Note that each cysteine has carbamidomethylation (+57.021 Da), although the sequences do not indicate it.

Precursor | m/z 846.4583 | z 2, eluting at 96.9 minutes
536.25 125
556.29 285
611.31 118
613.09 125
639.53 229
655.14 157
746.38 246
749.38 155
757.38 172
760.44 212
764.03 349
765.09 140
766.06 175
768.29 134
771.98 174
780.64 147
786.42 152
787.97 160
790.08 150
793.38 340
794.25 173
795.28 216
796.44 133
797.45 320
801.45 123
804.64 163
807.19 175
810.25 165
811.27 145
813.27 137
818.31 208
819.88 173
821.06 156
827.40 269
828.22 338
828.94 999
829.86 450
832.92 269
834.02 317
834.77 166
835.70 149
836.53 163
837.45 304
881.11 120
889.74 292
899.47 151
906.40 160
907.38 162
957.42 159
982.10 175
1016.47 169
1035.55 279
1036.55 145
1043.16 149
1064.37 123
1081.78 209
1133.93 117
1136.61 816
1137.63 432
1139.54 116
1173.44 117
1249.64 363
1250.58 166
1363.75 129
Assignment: LSEILTEIQEFLEK
Assignment confidence: 99%
Other contenders: none in contention
Modifications: none | Monoisotopic mass: 1690.9029 Da | Bond coverage: 8 of 13 | Observed mass: 1690.902 Da | Residues whose order the peaks leave open: E3-I4, Q9-E10, F11-K14
Ion assignments:
536.25 → y4
556.29 → b5
746.38 → y12++
786.42 → b7
790.08 → y13++
793.38 → y6
794.25 → y6 M+1
837.45 → precursor-H2O++
899.47 → b8
906.40 → y7
1035.55 → y8
1036.55 → y8 M+1
1136.61 → y9
1137.63 → y9 M+1
1139.54 → b10-NH3
1249.64 → y10
1250.58 → y10 M+1

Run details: Proteins were subjected to digestion with trypsin. Peptides were fragmented with CID. Fragment masses are of low resolution, good to about 0.5 m/z.